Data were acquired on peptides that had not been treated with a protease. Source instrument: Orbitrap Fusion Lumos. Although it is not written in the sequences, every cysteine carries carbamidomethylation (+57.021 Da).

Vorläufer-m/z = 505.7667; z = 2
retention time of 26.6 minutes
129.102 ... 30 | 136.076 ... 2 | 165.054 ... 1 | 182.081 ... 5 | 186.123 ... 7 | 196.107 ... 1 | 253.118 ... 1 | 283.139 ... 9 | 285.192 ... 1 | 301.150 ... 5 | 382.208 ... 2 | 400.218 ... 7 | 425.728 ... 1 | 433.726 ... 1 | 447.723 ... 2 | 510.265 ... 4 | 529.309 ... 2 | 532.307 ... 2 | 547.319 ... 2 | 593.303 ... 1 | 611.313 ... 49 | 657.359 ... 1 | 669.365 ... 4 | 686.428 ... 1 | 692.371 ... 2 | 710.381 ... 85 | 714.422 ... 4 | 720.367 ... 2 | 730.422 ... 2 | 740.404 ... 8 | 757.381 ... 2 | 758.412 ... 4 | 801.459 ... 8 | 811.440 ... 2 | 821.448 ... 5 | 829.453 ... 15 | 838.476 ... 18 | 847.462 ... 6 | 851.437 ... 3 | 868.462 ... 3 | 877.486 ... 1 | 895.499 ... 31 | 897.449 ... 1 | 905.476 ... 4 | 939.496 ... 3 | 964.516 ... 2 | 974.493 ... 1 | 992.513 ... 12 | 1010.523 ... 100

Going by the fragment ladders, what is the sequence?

In neutral form, the 2+ precursor at m/z 505.7667 has a mass of 1009.519 Da.

The y ladder begins at 19.018 (water plus a proton) and is read from the C-terminus:
y1 182.081: +163.063 = Y
y2 253.118: +71.037 = A
y4 510.265: +257.147 = possibly E + K, or R + T
y5 611.313: +101.048 = T
y6 710.381: +99.068 = V
y7 838.476: +128.095 = K
y8 895.499: +57.023 = G
Difference between MH+ and the last y ion: 115.03 = D

The b-ion series, read from the N-terminus, with a start of 1.007 (one proton):
b ion 301.150: +300.143 = a stretch that the mass alone does not identify
b ion 400.218: +99.068 = V
b ion 758.412: +358.194 = a stretch that the mass alone does not identify
b ion 829.453: +71.041 = A
Step from the final b ion to the whole peptide (MH+ - H2O): 163.06 = Y

What the steps support is DGKVT[257.147 Da]AY; they leave the rest open.

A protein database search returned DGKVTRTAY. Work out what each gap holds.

Gap 257.147 -> RT (257.149)
Whole peptide: calculated 1009.519 Da, measured 1009.519.

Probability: 99%
Ions assigned: {"136.076": "imm(Y)", "182.081": "y1", "186.123": "internal GK", "253.118": "y2", "283.139": "b3-H2O", "285.192": "internal GKV", "301.150": "b3", "382.208": "b4-H2O", "400.218": "b4", "510.265": "y4", "593.303": "y5-H2O", "611.313": "y5", "692.371": "y6-H2O", "710.381": "y6", "730.422": "a7", "740.404": "b7-H2O", "758.412": "b7", "801.459": "a8", "811.440": "b8-H2O", "821.448": "y7-NH3", "829.453": "b8", "838.476": "y7", "877.486": "y8-H2O", "895.499": "y8", "1010.523": "precursor"}